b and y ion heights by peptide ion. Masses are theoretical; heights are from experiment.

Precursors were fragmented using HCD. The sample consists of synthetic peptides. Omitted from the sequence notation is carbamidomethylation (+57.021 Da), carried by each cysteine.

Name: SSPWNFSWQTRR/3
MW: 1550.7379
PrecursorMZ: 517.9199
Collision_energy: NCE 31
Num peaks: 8
175.071 12 b2
175.119 4 y1
417.222 3 y6(2+)
490.757 10 y7(2+)
547.778 57 y8(2+)
640.818 72 y9(2+)
689.344 100 y10(2+)
732.860 1 y11(2+)

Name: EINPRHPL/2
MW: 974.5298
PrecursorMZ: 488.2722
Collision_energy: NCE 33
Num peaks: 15
132.102 8 y1
229.155 100 y2
243.134 24 b2
310.187 10 y5(2+)
366.214 7 y3
367.209 15 y6(2+)
374.198 5 b6(2+)
422.725 7 b7(2+)
423.751 9 y7(2+)
522.315 7 y4
610.331 29 b5
619.367 71 y5
733.410 73 y6
747.390 51 b6
846.494 3 y7

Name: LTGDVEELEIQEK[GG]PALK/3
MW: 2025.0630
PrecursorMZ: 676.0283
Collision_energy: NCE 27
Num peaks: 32
147.113 15 y1
215.139 62 b2
260.197 9 y2
331.234 3 y3
335.716 2 y5(2+)
387.187 12 b4
400.237 2 y6(2+)
428.287 100 y4
464.267 9 y7(2+)
486.256 7 b5
520.809 17 y8(2+)
585.330 4 y9(2+)
615.298 9 b6
641.872 7 y10(2+)
670.425 29 y5
706.393 8 y11(2+)
744.341 19 b7
770.914 16 y12(2+)
799.467 46 y6
820.449 8 y13(2+)
857.425 9 b8
877.962 5 y14(2+)
906.473 46 y15(2+)
927.526 53 y7
956.997 28 y16(2+)
986.468 18 b9
1040.610 31 y8
1099.552 2 b10
1169.652 26 y9
1282.737 13 y10
1411.779 7 y11
1540.822 3 y12

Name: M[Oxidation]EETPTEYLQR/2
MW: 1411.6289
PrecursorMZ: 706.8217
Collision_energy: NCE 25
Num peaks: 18
175.119 6 y1
277.085 46 b2
303.178 7 y2
406.128 38 b3
416.262 9 y3
453.738 9 y7(2+)
504.261 4 y8(2+)
507.176 42 b4
579.325 14 y4
708.367 5 y5
809.415 4 y6
834.319 2 b7
906.468 100 y7
997.382 2 b8
1007.516 34 y8
1110.466 1 b9
1136.558 22 y9
1265.601 3 y10